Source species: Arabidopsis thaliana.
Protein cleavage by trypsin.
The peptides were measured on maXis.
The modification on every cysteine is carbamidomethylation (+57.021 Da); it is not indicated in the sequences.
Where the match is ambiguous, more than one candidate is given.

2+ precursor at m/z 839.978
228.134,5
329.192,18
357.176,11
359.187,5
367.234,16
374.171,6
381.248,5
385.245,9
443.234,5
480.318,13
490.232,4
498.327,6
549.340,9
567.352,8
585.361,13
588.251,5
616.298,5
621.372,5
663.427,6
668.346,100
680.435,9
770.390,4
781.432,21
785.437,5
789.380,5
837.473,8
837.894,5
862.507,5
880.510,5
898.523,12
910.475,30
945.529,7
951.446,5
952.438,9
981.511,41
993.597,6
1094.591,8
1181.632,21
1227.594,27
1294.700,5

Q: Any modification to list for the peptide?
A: No, there is none to report.

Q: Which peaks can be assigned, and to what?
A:
y3	329.19
b4-H2O	367.23
b4	385.25
y4	443.23
b5-H2O	480.32
b5	498.33
b6-H2O	567.35
b6	585.36
y6	668.35
b7-H2O	680.44
y7	781.43
b9-H2O	880.51
b9	898.52
y8	910.48
y9	981.51
b10-H2O	993.60
y10	1094.59
y11	1181.63
y12	1294.70

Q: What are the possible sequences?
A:
- AIVTLSLAELPQNPGR [0.99]

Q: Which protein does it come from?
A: Elongator complex protein 2 (ELP2, F4I1S7), residues 173 to 188; it is shared, with other genes numbering 3.

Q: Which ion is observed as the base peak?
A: m/z 668.346 = y6; the last 6 residues (PQNPGR), charge 1+.